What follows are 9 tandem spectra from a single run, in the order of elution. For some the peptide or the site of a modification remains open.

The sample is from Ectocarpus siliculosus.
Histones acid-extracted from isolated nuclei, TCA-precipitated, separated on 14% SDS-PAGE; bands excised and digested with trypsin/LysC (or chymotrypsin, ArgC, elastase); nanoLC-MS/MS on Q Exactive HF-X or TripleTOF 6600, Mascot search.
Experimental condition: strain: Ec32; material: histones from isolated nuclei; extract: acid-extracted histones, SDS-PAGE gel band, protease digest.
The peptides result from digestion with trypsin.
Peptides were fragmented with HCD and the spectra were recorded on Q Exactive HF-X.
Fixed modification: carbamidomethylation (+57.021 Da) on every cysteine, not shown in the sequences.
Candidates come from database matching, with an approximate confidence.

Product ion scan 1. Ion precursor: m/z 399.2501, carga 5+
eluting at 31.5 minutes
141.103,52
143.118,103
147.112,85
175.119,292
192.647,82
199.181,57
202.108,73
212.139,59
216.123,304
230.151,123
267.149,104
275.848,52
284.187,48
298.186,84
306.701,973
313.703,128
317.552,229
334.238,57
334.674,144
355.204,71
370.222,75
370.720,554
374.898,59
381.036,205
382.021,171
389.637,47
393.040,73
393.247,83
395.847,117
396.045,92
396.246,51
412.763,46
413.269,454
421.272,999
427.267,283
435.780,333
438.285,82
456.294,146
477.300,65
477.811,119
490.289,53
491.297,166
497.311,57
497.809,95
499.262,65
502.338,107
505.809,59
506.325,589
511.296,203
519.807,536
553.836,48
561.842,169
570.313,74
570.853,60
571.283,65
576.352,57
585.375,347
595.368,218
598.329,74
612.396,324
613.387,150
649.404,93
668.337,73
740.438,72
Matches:
  K(+14.02)VLRDNIQGITKPAIRR, 0.75
  KVLR(+14.02)DNIQGITKPAIRR, 0.25
The fragments leave the site open.
Peak annotations, assuming the first:
- 175.119: y1
- 612.396: y5
- 306.701: y5++
- 421.272: y7++
- 477.811: y8++
- 506.325: y9++
- 313.703: b5++
- 740.438: b6
- 427.267: b7++
- 491.297: b8++
- 519.807: b9++
- 576.352: b10++
- 595.368: y5-NH3
- 298.186: y5-NH3++
- 412.763: y7-NH3++
- 497.809: y9-NH3++
- 561.842: y10-NH3++
- 511.296: b9-NH3++
- 395.847: prec-NH3^5
- 212.139: int TK-H2O
- 230.151: int TK
- 438.285: int PAIR
- 499.262: int LRDN
- 396.045: prec-NH3^5 13C
- 396.246: prec-NH3^5 13C2

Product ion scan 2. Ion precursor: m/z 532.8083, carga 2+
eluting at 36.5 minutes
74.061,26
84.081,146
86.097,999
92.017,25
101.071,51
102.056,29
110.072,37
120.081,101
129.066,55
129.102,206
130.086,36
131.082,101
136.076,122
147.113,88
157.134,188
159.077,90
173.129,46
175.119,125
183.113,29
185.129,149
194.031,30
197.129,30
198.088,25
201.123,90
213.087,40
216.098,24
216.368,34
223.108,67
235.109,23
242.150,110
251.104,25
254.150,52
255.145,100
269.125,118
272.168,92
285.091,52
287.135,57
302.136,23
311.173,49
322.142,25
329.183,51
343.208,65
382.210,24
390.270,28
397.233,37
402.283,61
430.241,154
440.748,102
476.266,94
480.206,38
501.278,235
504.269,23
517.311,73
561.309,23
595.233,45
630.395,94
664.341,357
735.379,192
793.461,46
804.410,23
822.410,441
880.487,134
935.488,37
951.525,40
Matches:
  LASYLDKVR, 0.98
Peak annotations:
- 175.119: y1
- 402.283: y3
- 517.311: y4
- 630.395: y5
- 793.461: y6
- 397.233: y6++
- 880.487: y7
- 440.748: y7++
- 951.525: y8
- 476.266: y8++
- 185.129: b2
- 254.150: b3-H2O
- 157.134: a2
- 322.142: int ASY
- 84.081: immonium K-NH3
- 86.097: immonium L/I
- 136.076: immonium Y
Likely interfering peptide: GAISAYASAPR (2+), giving b2 129.066, b3 242.150, b4 329.183, y3 343.208, y4 430.241, y5 501.278, y6 664.341, y7 735.379, y8 822.410

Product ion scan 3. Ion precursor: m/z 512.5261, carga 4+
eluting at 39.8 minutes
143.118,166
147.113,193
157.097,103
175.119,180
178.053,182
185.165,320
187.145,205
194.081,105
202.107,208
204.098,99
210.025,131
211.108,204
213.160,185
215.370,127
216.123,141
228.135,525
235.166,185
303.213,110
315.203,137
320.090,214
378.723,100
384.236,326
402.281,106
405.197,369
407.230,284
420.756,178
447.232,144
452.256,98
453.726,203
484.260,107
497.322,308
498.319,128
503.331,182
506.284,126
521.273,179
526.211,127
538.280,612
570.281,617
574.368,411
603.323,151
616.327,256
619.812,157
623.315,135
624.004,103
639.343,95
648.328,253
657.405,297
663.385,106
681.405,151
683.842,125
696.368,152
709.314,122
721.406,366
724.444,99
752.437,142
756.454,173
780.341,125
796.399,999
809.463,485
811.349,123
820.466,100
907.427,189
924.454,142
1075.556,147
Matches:
  LNRLPSAGVGDM(+15.99)VM(+15.99)ATVRK, 0.99
Peak annotations:
- 147.113: y1
- 303.213: y2
- 402.281: y3
- 503.331: y4
- 574.368: y5
- 721.406: y6
- 820.466: y7
- 484.260: y8++
- 570.281: y10++
- 619.812: y11++
- 648.328: y12++
- 683.842: y13++
- 228.135: b2
- 384.236: b3
- 497.322: b4
- 681.405: b6
- 752.437: b7
- 809.463: b8
- 657.405: y6-CH4SO
- 452.256: y8-CH4SO++
- 1075.556: y10-CH4SO
- 538.280: y10-CH4SO++
- 616.327: y12-CH4SO++
- 211.108: b2-NH3
- 663.385: b6-H2O
- 724.444: a7
- 320.090: int GDM(+15.99)
Likely interfering peptide: VQFQNPYK (2+), giving y3 407.230, y4 521.273, y6 796.399, y7 924.454

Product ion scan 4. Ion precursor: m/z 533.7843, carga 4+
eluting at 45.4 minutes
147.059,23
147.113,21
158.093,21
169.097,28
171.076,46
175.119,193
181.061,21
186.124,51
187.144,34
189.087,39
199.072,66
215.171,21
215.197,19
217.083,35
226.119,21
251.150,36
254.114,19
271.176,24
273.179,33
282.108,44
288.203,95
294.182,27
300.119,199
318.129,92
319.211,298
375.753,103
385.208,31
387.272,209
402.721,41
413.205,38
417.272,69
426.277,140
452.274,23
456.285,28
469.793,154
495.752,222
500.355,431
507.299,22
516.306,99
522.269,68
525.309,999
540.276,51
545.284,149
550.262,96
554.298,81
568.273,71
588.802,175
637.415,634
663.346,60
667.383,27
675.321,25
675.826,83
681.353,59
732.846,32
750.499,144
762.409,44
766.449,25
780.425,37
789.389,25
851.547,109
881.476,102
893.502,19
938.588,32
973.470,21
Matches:
  VDK(+14.02)LVLNCSVGESGDRLTR, 0.80
Peak annotations:
- 175.119: y1
- 273.179: y4++
- 402.721: y7++
- 495.752: y9++
- 545.284: y10++
- 588.802: y11++
- 158.093: y1-NH3
- 186.124: y3-H2O++
- 973.470: y9-NH3
Likely interfering peptide: GKDVLPYFK (2+), giving y1 147.113, y2 294.182, y4 554.298, y5 667.383, y6 766.449, y7 881.476

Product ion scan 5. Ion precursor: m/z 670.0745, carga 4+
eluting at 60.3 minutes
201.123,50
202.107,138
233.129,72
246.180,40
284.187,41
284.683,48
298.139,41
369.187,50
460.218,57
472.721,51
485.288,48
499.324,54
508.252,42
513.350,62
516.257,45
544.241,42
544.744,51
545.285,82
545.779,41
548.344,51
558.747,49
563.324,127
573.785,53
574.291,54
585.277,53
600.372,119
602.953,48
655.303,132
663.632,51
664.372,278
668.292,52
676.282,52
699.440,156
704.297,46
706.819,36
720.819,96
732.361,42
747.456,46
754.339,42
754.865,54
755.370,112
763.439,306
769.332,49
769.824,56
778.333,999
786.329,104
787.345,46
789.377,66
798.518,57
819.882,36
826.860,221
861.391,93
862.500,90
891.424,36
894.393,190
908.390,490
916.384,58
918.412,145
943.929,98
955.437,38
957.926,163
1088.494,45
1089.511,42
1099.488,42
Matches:
  GYFEDRRPSSNMDPYVVTGM(+15.99)IVK, 0.90
Peak annotations:
- 246.180: y2
- 563.324: y5
- 664.372: y6
- 763.439: y7
- 862.500: y8
- 655.303: b11++
- 720.819: b12++
- 778.333: b13++
- 826.860: b14++
- 908.390: b15++
- 957.926: b16++
- 499.324: y5-CH4SO
- 600.372: y6-CH4SO
- 699.440: y7-CH4SO
- 769.332: b13-H2O++
- 769.824: b13-NH3++
- 201.123: int VT

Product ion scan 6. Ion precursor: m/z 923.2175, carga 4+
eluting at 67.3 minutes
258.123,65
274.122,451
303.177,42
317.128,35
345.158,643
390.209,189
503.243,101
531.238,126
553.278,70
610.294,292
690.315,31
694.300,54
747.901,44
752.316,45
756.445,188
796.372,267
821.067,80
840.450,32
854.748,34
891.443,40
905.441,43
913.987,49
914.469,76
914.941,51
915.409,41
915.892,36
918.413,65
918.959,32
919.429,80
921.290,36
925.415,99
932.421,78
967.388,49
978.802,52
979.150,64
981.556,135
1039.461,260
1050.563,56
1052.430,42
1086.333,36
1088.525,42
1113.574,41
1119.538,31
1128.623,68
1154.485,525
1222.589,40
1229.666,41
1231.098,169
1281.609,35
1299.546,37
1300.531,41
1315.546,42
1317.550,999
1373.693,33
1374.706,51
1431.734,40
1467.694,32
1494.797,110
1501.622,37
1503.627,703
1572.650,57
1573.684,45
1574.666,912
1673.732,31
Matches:
  KVVICGVPGAFTPTCD(+14.02)DNHLPSFIANADKFKEK, 0.25
  KVVICGVPGAFTPTCDD(+14.02)NHLPSFIANADKFKEK, 0.25
The fragments leave the site open.
Peak annotations, assuming the first:
- 1050.563: y9
- 1494.797: y13
- 747.901: y13++
- 1231.098: y21++
- 821.067: y21+++
- 1281.609: y22++
- 854.748: y22+++
- 1467.694: y26++
- 978.802: y26+++
- 756.445: b7
- 981.556: b10
- 1128.623: b11
- 1229.666: b12
- 1222.589: y21-NH3++
- 918.959: prec-NH3++++

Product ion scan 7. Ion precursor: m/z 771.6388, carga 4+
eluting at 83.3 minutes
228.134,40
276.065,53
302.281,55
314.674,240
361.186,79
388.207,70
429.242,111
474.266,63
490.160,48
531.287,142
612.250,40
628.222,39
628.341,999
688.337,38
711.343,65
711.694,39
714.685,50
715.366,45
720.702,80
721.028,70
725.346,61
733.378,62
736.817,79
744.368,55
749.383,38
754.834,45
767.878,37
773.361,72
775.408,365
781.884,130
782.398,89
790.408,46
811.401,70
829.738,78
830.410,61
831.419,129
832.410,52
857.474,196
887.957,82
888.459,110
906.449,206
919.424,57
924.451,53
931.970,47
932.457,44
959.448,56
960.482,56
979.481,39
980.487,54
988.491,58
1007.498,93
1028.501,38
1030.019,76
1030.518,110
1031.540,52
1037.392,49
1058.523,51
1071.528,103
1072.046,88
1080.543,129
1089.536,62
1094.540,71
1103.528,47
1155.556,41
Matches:
  CDVDIRKDLYGNIVLSGGTTMFPGIGER, 0.99
Peak annotations:
- 361.186: y3
- 474.266: y4
- 531.287: y5
- 628.341: y6
- 314.674: y6++
- 775.408: y7
- 388.207: y7++
- 906.449: y8
- 1007.498: y9
- 276.065: b2
- 490.160: b4
- 725.346: b12++
- 781.884: b13++
- 831.419: b14++
- 887.957: b15++
- 988.491: b18++
- 1089.536: b20++
- 1030.019: b19-H2O++
- 1080.543: b20-H2O++
- 228.134: int NI
- 888.459: b15++ 13C
- 1030.518: b19-H2O++ 13C

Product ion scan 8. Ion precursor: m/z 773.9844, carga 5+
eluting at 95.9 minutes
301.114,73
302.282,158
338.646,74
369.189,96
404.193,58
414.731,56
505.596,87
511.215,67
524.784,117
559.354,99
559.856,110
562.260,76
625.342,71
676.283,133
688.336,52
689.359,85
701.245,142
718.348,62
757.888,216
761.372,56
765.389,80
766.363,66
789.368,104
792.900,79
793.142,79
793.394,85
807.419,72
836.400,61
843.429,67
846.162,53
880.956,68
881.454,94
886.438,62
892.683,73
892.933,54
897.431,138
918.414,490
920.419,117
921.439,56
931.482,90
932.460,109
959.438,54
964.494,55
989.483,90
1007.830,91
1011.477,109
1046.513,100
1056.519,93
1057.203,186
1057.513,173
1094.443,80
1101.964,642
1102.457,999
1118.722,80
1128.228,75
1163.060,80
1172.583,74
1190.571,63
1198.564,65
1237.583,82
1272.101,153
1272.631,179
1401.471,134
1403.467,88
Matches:
  VAEGENVFGVAHIFASFNDTFVHITDLSGRETMVR, 0.90
Peak annotations:
- 524.784: y9++
- 689.359: y12++
- 757.888: y13++
- 505.596: y13+++
- 807.419: y14++
- 880.956: y15++
- 931.482: y16++
- 1163.060: y20++
- 1198.564: y21++
- 1272.101: y22++
- 1056.519: y28+++
- 881.454: y15++ 13C

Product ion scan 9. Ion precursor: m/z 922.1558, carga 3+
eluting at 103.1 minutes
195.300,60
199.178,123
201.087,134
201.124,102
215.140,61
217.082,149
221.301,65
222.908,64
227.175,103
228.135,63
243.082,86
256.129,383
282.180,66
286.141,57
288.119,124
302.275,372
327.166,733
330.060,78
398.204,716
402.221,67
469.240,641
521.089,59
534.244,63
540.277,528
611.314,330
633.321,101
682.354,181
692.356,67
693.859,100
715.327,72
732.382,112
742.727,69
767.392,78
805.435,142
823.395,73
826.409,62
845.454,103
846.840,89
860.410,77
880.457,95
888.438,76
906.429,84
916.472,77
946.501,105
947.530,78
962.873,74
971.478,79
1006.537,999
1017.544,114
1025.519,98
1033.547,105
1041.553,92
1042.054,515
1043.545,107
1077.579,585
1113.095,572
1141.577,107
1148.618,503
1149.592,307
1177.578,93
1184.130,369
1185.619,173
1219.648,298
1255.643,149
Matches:
  (+42.01)-AAAAAAAAAAPGAQRLEQVVELFQNQR, 0.90
Peak annotations:
- 692.356: y5
- 805.435: y6
- 1033.547: y8
- 1006.537: y17++
- 1042.054: y18++
- 1077.579: y19++
- 1113.095: y20++
- 1148.618: y21++
- 1184.130: y22++
- 1219.648: y23++
- 256.129: b3
- 327.166: b4
- 398.204: b5
- 469.240: b6
- 540.277: b7
- 611.314: b8
- 682.354: b9
- 228.135: a3
- 916.472: prec-NH3+++